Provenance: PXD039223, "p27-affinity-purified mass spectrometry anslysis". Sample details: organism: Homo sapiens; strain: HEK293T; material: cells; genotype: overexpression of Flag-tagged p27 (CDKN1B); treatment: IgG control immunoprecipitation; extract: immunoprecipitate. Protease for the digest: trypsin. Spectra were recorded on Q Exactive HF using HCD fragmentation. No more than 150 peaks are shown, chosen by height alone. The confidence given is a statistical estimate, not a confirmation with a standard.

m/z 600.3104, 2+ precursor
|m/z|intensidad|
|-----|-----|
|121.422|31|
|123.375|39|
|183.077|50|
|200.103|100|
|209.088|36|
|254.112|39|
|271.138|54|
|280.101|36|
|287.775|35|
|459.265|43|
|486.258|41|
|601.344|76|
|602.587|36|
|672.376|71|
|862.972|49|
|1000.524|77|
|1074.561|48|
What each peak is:
mz,ion
459.265,y4
672.376,y7 +AAA
1000.524,y10 +AEQ
200.103,b2 +AQ
271.138,b3 +A
183.077,b2-NH3
254.112,b3-NH3
ID: AQAEQAAAGVQR
How sure: 0.90
Modified residues: none
Chemical formula: C48H82N18O18
Theoretical neutral mass: 1198.6054 Da
Bond coverage: 4 of 11
Observed mass: 1198.606 Da